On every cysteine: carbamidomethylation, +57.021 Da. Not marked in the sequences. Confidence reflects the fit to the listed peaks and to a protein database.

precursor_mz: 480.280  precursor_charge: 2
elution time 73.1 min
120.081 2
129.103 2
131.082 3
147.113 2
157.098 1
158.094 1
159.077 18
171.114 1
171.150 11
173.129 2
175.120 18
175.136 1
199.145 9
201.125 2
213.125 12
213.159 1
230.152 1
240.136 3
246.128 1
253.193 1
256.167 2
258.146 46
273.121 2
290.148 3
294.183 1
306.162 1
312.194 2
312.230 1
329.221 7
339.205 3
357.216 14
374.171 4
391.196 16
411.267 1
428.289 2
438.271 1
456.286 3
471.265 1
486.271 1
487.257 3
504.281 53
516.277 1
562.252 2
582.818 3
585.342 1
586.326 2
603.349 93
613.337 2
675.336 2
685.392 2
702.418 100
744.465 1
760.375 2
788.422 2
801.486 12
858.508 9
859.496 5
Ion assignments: 129.103: internal-GV-CO; 131.082: a2; 157.098: internal-GV; 158.094: y1-NH3; 159.077: b2; 171.150: internal-VV-CO; 175.120: y1; 199.145: internal-VV; 213.159: internal-VL; 230.152: a3; 240.136: b3-H2O; 256.167: internal-GVV; 258.146: b3; 273.121: y2-NH3; 290.148: y2; 312.230: internal-VVL; 329.221: a4; 339.205: b4-H2O; 357.216: b4; 374.171: y3-NH3; 391.196: y3; 428.289: a5; 438.271: b5-H2O; 456.286: b5; 486.271: y4-H2O; 487.257: y4-NH3; 504.281: y4; 585.342: y5-H2O; 586.326: y5-NH3; 603.349: y5; 685.392: y6-NH3; 702.418: y6; 801.486: y7; 858.508: y8
Possible sequences:
* TGVVVLTDR, 99%
Mods: none; Elemental formula: C41H74N12O14; Matched intensity: 90%; Bonds covered: 8 of 8; From protein: Proteasome subunit beta (pbs-7, P90868); Position in protein: 27-35; Taxon: Caenorhabditis elegans; Residues the ladder does not order: none

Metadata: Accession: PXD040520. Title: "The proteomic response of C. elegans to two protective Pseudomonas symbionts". Species sampled: Caenorhabditis elegans. Recorded for this sample: material: whole body; genotype: wild type; treatment: Pseudomonas lurida MYb11; time: 12 h post L4 (young adult); medium: peptone-free medium plates. The peptides result from digestion with trypsin. Acquisition details: instrument Orbitrap Fusion Lumos, fragmentation HCD.